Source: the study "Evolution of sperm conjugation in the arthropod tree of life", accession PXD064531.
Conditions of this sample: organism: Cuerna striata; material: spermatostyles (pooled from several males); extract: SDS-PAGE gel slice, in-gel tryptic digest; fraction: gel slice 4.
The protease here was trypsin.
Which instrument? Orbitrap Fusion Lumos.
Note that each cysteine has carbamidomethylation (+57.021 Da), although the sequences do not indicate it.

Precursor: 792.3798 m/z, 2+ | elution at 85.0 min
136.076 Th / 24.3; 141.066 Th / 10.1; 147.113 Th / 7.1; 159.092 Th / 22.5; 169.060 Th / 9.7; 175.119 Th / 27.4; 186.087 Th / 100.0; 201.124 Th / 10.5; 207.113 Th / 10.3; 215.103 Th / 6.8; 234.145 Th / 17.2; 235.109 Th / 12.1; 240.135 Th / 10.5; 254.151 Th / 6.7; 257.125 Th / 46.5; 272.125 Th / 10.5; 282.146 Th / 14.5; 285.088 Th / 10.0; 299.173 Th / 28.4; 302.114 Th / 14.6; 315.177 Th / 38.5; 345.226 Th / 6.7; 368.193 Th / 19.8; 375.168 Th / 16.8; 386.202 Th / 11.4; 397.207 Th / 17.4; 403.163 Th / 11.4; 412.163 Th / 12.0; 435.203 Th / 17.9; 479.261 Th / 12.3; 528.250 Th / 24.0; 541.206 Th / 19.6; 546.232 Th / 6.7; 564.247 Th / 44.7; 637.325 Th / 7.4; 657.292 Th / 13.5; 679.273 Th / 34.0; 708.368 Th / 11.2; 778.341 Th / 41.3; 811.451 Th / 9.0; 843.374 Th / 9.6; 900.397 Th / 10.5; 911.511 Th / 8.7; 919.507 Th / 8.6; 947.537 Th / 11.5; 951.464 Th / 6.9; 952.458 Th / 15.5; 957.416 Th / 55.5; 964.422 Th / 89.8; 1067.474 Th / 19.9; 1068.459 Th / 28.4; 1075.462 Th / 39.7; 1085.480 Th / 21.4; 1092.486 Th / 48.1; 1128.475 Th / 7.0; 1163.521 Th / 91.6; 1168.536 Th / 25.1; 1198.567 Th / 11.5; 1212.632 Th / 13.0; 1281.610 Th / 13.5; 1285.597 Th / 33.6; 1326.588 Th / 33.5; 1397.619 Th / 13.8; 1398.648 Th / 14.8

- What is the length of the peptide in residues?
  14 residues in total.

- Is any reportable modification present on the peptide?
  Negative.

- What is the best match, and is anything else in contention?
  NALSLQGGWEMYSK
Assignment confidence: near certain
Other contenders: nothing close

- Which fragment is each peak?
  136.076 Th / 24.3 immonium Y; 141.066 Th / 10.1 unassigned; 147.113 Th / 7.1 y1; 159.092 Th / 22.5 immonium W; 169.060 Th / 9.7 b2-17; 175.119 Th / 27.4 unassigned; 186.087 Th / 100.0 b2; 201.124 Th / 10.5 unassigned; 207.113 Th / 10.3 unassigned; 215.103 Th / 6.8 unassigned; 234.145 Th / 17.2 y2; 235.109 Th / 12.1 unassigned; 240.135 Th / 10.5 unassigned; 254.151 Th / 6.7 unassigned; 257.125 Th / 46.5 unassigned; 272.125 Th / 10.5 unassigned; 282.146 Th / 14.5 b3-17; 285.088 Th / 10.0 unassigned; 299.173 Th / 28.4 b3; 302.114 Th / 14.6 unassigned; 315.177 Th / 38.5 unassigned; 345.226 Th / 6.7 unassigned; 368.193 Th / 19.8 b4-18; 375.168 Th / 16.8 unassigned; 386.202 Th / 11.4 b4; 397.207 Th / 17.4 y3; 403.163 Th / 11.4 unassigned; 412.163 Th / 12.0 unassigned; 435.203 Th / 17.9 unassigned; 479.261 Th / 12.3 unassigned; 528.250 Th / 24.0 y4; 541.206 Th / 19.6 unassigned; 546.232 Th / 6.7 unassigned; 564.247 Th / 44.7 unassigned; 637.325 Th / 7.4 unassigned; 657.292 Th / 13.5 y5; 679.273 Th / 34.0 unassigned; 708.368 Th / 11.2 unassigned; 778.341 Th / 41.3 unassigned; 811.451 Th / 9.0 unassigned; 843.374 Th / 9.6 y6; 900.397 Th / 10.5 y7; 911.511 Th / 8.7 unassigned; 919.507 Th / 8.6 unassigned; 947.537 Th / 11.5 unassigned; 951.464 Th / 6.9 unassigned; 952.458 Th / 15.5 unassigned; 957.416 Th / 55.5 y8; 964.422 Th / 89.8 unassigned; 1067.474 Th / 19.9 y9-18; 1068.459 Th / 28.4 y9-17; 1075.462 Th / 39.7 unassigned; 1085.480 Th / 21.4 y9; 1092.486 Th / 48.1 unassigned; 1128.475 Th / 7.0 unassigned; 1163.521 Th / 91.6 unassigned; 1168.536 Th / 25.1 unassigned; 1198.567 Th / 11.5 y10; 1212.632 Th / 13.0 unassigned; 1281.610 Th / 13.5 unassigned; 1285.597 Th / 33.6 y11; 1326.588 Th / 33.5 unassigned; 1397.619 Th / 13.8 unassigned; 1398.648 Th / 14.8 unassigned
Further peaks fit a co-eluting peptide: ANAYAQWVDEMER [z=2] - y1 175.12; b3 257.13; y3 435.20; y4 564.25; y5 679.27; y6 778.34; y7 964.42; y8 1092.49; y9 1163.52; y10 1326.59; y11 1397.62